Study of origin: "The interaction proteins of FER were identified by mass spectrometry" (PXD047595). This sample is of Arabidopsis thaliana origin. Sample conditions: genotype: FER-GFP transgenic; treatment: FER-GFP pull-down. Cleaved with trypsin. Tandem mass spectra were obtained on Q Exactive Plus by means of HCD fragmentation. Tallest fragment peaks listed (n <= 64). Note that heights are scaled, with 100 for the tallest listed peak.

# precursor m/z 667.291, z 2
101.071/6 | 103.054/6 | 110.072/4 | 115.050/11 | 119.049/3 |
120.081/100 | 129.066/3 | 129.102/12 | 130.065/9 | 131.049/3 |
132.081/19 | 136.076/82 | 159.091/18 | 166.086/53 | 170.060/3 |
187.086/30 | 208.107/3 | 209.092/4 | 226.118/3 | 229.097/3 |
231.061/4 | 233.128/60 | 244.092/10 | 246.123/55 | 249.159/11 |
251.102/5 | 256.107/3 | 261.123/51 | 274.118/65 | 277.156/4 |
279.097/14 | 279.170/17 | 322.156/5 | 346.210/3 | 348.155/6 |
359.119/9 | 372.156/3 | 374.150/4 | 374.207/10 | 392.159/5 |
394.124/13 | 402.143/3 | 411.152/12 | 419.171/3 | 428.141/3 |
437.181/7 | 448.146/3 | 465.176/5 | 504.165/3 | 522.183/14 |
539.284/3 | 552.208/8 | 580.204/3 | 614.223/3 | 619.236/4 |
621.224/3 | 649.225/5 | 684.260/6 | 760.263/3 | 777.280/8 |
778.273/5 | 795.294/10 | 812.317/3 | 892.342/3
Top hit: SWYDDQPYIF, 50%; or SWYDDQPYLF, 50%
I/L variants: identical fragment masses.
Precursor neutral mass: 1332.567 Da
Explained peaks for the first candidate: 101.071 [imm. Q] | 120.081 [imm. F] | 136.076 [imm. Y] | 159.091 [imm. W] | 166.086 [y1] | 226.118 [int QP] | 231.061 [int DD] | 233.128 [int PY-CO] | 244.092 [int DQ] | 246.123 [a2] | 249.159 [int YI-CO] | 251.102 [int YD-CO] | 256.107 [b2-H2O] | 261.123 [int PY] | 274.118 [b2] | 277.156 [int YI] | 279.097 [int YD] | 279.170 [y2] | 359.119 [int DDQ] | 374.207 [int PYI] | 394.124 [int YDD] | 419.171 [b3-H2O] | 437.181 [b3] | 465.176 [int WYD] | 522.183 [int YDDQ] | 539.284 [y4] | 552.208 [b4] | 580.204 [int WYDD] | 649.225 [b5-H2O] | 777.280 [b6-H2O] | 778.273 [b6-NH3] | 795.294 [b6] | 892.342 [b7]